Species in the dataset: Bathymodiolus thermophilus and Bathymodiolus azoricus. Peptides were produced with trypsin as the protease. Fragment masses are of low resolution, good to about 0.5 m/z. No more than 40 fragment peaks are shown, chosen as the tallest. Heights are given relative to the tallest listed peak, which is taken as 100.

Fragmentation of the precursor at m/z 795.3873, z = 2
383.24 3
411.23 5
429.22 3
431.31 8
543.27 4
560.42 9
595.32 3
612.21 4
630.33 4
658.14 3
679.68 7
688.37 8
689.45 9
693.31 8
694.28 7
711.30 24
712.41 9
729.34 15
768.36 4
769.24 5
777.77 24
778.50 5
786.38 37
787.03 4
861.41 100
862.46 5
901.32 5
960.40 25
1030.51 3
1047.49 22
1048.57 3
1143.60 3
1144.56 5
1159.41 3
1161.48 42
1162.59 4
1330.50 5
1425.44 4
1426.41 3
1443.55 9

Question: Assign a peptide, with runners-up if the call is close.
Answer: VDTINSVGDEEGNIK (confident, 99%)

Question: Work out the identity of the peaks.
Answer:
- b4-H2O, 411.23
- b4, 429.22
- y5, 560.42
- b6-H2O, 612.21
- b6, 630.33
- y13++, 688.37
- y6, 689.45
- b7-H2O, 711.30
- b7-H2O isotope, 712.41
- b7, 729.34
- b8-H2O, 768.36
- y8, 861.41
- y8 isotope, 862.46
- b9, 901.32
- y9, 960.40
- y10, 1047.49
- y10 isotope, 1048.57
- y11-H2O, 1143.60
- y11-NH3, 1144.56
- b11, 1159.41
- y11, 1161.48
- y11 isotope, 1162.59
- b13, 1330.50
- b14, 1443.55

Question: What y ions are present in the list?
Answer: y5, y6, y8, y9, y10, y11 and y13.